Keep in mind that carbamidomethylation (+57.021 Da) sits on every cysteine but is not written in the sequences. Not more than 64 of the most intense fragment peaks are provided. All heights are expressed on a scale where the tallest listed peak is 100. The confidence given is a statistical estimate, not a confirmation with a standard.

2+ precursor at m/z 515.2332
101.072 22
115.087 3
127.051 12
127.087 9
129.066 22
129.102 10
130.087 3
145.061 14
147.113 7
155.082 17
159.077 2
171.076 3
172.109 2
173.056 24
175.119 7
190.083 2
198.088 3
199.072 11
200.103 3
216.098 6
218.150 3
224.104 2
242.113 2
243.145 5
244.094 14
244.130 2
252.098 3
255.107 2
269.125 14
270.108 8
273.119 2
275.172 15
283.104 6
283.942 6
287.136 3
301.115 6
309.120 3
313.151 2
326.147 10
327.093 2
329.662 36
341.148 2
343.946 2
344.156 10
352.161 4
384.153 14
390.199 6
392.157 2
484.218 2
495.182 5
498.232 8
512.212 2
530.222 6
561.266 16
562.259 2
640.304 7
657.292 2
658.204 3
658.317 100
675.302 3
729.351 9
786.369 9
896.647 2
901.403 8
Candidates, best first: {"GAN(deam)GAPGNDGAK": "99%"}
Modifications: deamidation on N3
Formula: C40H64N14O18
Calculated monoisotopic mass: 1028.4523 Da
Precursor mass error: -0.4 ppm
Bond coverage: 9 of 11
Protein: Collagen alpha-1(I) chain (COL1A1, P02452)
Location: 698-709
Observed mass: 1028.452 Da
Order not shown by the fragments: G1-A2, G7-N8
Ion assignments: 101.07 = a2; 127.09 = internal-PG-CO; 129.07 = b2; 129.10 = y1-H2O; 130.09 = y1-NH3; 145.06 = internal-N(deam)G-CO; 147.11 = y1; 155.08 = internal-PG; 173.06 = internal-N(deam)G; 216.10 = a3; 218.15 = y2; 244.09 = b3; 269.13 = internal-PGN; 273.12 = a4; 275.17 = y3; 283.10 = b4-H2O; 301.12 = b4; 329.66 = y7^2; 341.15 = internal-N(deam)GAP; 384.15 = internal-PGND; 390.20 = y4; 512.21 = internal-PGNDGA; 561.27 = y6; 640.30 = y7-H2O; 658.32 = y7; 729.35 = y8; 786.37 = y9; 901.40 = y10

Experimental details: Organism(s): Homo sapiens. Experimental condition: method: Q Exactive, nanoUPLC C18, data-dependent MS/MS; material: archaeological dental calculus; extract: FASP tryptic peptides. Cleavage enzyme: trypsin. Ion dissociation was performed by HCD.